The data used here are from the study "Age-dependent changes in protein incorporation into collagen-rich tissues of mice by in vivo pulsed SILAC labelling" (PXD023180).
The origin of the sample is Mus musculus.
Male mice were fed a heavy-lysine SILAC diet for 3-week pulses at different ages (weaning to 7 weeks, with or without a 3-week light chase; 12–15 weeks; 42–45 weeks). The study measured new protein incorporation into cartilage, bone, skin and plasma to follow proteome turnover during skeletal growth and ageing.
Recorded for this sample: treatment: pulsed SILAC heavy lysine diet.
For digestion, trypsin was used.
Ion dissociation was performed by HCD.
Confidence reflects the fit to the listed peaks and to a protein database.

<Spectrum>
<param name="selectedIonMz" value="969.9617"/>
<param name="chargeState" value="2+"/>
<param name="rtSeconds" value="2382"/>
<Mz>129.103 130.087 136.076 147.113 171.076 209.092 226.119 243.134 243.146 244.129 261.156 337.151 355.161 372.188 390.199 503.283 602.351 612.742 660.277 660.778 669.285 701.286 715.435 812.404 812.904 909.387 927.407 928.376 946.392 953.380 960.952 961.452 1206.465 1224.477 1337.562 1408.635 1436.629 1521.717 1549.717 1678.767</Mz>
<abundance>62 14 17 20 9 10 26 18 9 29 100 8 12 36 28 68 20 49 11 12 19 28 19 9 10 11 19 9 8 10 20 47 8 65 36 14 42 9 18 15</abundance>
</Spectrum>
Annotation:
y1 +K: 147.113
y2 +N: 261.156
y3 +E: 390.199
y4 +L: 503.283
y5 +V: 602.351
y6 +L: 715.435
y14²⁺: 812.404
b6: 701.286
b9 +SGT: 946.392
b11 +YD: 1224.477
b11²⁺: 612.742
b12 +L: 1337.562
b12²⁺: 669.285
b13 +V: 1436.629
b14 +L: 1549.717
b15 +E: 1678.767
y1-H2O: 129.103
y1-NH3: 130.087
y2-H2O: 243.146
y2-NH3: 244.129
y3-H2O: 372.188
b9-H2O: 928.376
b11-H2O: 1206.465
b12-H2O²⁺: 660.277
b12-NH3²⁺: 660.778
a13: 1408.635
a14: 1521.717
precursor-H2O²⁺: 960.952
precursor-NH3²⁺: 961.452
int(LE): 243.134
imm(Y): 136.076
y14²⁺ 13C: 812.904
First choice: EADRNDSGTYDLVLENK [90%]
Monoisotopic mass: 1937.8967 Da
Error: +6.3 ppm
Protein match: Titin (Ttn, A2ASS6)
Position in protein: 31985-32001
Taxon: Mus musculus
Observed mass: 1937.909 Da